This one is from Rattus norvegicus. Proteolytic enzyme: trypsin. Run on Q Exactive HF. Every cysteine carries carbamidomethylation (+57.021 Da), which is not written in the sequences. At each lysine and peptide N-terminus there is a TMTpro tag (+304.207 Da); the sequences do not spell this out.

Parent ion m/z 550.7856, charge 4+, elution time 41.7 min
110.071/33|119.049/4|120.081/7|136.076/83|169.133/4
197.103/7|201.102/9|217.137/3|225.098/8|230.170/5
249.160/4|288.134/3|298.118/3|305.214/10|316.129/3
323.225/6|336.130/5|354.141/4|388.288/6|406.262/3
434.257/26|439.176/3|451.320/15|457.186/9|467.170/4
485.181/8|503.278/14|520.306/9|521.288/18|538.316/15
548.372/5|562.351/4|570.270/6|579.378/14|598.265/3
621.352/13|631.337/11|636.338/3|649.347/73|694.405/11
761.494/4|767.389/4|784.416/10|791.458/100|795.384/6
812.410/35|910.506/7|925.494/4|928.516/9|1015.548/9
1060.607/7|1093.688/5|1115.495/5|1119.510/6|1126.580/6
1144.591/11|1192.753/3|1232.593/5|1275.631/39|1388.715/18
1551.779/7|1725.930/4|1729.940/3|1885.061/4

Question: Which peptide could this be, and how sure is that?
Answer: ESQYLMESHPDQK [99%]

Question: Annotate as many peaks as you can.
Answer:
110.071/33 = imm(H)|119.049/4 = ?|120.081/7 = ?|136.076/83 = imm(Y)|169.133/4 = ?
197.103/7 = internal-SH-CO|201.102/9 = ?|217.137/3 = ?|225.098/8 = internal-SH|230.170/5 = ?
249.160/4 = ?|288.134/3 = ?|298.118/3 = ?|305.214/10 = intact tag|316.129/3 = ?
323.225/6 = ?|336.130/5 = internal-ESH-H2O|354.141/4 = internal-ESH|388.288/6 = ?|406.262/3 = a1
434.257/26 = b1|439.176/3 = ?|451.320/15 = y1|457.186/9 = ?|467.170/4 = ?
485.181/8 = internal-MESH|503.278/14 = b2-H2O|520.306/9 = ?|521.288/18 = b2|538.316/15 = ?
548.372/5 = ?|562.351/4 = y2-NH3|570.270/6 = ?|579.378/14 = y2|598.265/3 = ?
621.352/13 = a3|631.337/11 = b3-H2O|636.338/3 = ?|649.347/73 = b3|694.405/11 = y3
761.494/4 = ?|767.389/4 = y10-H2O++|784.416/10 = a4|791.458/100 = y4|795.384/6 = b4-NH3
812.410/35 = b4|910.506/7 = y5-H2O|925.494/4 = b5|928.516/9 = y5|1015.548/9 = y6
1060.607/7 = ?|1093.688/5 = ?|1115.495/5 = ?|1119.510/6 = ?|1126.580/6 = y7-H2O
1144.591/11 = y7|1192.753/3 = ?|1232.593/5 = ?|1275.631/39 = y8|1388.715/18 = y9
1551.779/7 = y10|1725.930/4 = ?|1729.940/3 = ?|1885.061/4 = ?

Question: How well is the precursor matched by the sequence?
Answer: A theoretical m/z of 550.7855 puts the error at +0.3 ppm.